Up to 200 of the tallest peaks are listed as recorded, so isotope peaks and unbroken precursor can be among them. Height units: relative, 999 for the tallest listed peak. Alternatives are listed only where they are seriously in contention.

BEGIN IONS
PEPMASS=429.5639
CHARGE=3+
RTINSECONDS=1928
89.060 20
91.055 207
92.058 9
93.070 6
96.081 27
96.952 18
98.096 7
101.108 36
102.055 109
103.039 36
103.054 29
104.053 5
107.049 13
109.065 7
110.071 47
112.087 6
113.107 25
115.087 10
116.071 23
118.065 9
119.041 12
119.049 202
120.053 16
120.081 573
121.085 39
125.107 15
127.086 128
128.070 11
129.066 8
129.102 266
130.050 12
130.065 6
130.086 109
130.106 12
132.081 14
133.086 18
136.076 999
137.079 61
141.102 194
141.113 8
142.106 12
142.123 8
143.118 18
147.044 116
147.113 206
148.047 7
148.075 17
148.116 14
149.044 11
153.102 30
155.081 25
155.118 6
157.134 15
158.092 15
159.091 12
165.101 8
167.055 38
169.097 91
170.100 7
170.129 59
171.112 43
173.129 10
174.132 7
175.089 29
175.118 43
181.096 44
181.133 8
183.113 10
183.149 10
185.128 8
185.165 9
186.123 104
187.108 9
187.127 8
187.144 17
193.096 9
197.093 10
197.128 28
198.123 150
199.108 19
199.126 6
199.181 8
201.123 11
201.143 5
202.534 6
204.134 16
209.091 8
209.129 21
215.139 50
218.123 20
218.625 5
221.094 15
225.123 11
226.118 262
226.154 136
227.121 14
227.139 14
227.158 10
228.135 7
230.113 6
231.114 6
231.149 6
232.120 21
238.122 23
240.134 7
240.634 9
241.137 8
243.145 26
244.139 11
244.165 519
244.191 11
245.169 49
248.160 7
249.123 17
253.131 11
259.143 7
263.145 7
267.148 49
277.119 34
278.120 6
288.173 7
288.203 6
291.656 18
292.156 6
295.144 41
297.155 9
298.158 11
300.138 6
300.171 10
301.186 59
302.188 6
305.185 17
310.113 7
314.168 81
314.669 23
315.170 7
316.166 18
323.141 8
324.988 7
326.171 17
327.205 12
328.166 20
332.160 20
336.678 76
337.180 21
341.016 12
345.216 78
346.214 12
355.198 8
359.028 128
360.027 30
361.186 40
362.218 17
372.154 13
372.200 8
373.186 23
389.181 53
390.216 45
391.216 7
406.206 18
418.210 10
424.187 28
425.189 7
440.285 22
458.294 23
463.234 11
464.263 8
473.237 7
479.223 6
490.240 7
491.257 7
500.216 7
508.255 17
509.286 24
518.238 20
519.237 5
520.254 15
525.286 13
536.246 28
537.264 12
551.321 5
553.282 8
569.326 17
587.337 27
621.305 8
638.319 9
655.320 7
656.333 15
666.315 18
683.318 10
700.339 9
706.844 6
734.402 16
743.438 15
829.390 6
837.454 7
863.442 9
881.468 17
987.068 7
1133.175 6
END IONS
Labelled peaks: Y immonium 136.076; F immonium 120.081; y_2 244.165; y_1-H2O 129.102; y_1 147.113; y_2-H2O 226.154; E immonium 102.055; y_1-NH3 130.086; y_3 345.216; Y immonium M+1 137.079; b_3-NH3 389.181; int. IT 215.139; y_2 M+1 245.169; int. FF-CO 267.148; int. TP-H2O 181.096; int. TP-CO 171.112; int. FF 295.144; F immonium M+1 121.085; K immonium 101.108; int. FE 277.119; int. FFE 424.187; int. IT-H2O 197.128; b_4-NH3 536.246; y_5 587.337; int. GK[+57.0215] 243.145; y_4 458.294; y_4-H2O 440.285; int. TP 199.108; b_3 406.206; y_7 881.468; int. IT-CO 187.144; y_5-H2O 569.326; int. FE-CO 249.123; y_6 734.402; b_2 221.094; y_2-NH3 227.139; y_1 M+1 148.116; y_8-NH3++ 525.286; y_3-H2O 327.205; int. FFEI 537.264; b_5-NH3 683.318; y_2-H2O M+1 227.158; b_5 700.339; a_2 193.096; b_4 553.282; int. FFE M+1 425.189; int. FE M+1 278.120; b_6 829.390
Proposed peptide: YGK[+57.0215]FFEITPK
Confidence in the match: 50%
Other contenders: [+57.0215]-YGKFFEITPK - 25%; other - 25%
Same sequence; the site is what is uncertain.
Neutral mass: 1285.670 Da

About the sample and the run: Protease for the digest: trypsin. Fragment ions were generated by HCD.